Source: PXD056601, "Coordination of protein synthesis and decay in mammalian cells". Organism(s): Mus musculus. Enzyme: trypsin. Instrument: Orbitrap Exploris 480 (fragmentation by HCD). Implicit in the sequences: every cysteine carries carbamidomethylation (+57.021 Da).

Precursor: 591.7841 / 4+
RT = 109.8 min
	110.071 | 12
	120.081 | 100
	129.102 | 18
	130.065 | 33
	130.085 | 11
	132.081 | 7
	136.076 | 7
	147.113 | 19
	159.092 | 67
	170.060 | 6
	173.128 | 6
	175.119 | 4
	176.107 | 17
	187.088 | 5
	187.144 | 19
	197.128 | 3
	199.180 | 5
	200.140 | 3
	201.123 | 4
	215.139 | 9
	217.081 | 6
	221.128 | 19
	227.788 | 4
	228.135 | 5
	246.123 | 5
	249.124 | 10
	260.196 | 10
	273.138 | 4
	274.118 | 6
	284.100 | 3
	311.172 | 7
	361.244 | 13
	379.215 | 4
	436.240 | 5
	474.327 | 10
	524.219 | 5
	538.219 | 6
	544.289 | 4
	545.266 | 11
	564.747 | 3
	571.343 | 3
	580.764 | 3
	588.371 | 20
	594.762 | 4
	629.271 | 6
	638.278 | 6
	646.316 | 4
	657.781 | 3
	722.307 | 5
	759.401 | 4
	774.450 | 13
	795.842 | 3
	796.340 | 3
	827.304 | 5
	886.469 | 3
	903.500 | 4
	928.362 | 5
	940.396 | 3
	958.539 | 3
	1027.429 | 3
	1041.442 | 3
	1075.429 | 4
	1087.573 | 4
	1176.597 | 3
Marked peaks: 147.113 [y1+] | 260.196 [y2+] | 361.244 [y3+] | 474.327 [y4+] | 588.371 [y5+] | 774.450 [y6+] | 903.500 [y7+] | 1176.597 [y9+] | 249.124 [b2+] | 722.307 [b6+] | 1075.429 [b9+] | 538.219 [b9++] | 594.762 [b10++] | 638.278 [b11++] | 795.842 [b13++] | 129.102 [y1-H2O+] | 130.085 [y1-NH3+] | 571.343 [y5-NH3+] | 379.215 [y6-NH3++] | 886.469 [y7-NH3+] | 629.271 [b11-H2O++] | 221.128 [a2+] | 173.128 [internal-LS-CO] | 187.144 [internal-LT-CO] | 197.128 [internal-LT-H2O] | 200.140 [internal-NL-CO] | 201.123 [internal-LS] | 215.139 [internal-LT] | 217.081 [internal-TD] | 228.135 [internal-NL] | 246.123 [internal-SW-CO] | 274.118 [internal-SW] | 110.071 [Imm-H] | 120.081 [Imm-F] | 159.092 [Imm-W] | 796.340 [b13++ iso1]
Top candidate: FTDDDKTDHLSWEWNLTIK (high)
Modified residues: none
Molecular formula: C107H154N26O35
Monoisotopic mass: 2363.1070 Da
Source protein: Rho GDP-dissociation inhibitor 1 (Arhgdia, Q99PT1)
Position in protein: 181-199
Precursor neutral mass: 2363.107 Da
Order not fixed by the main ion series: F1-T2, D3-K6, T7-H9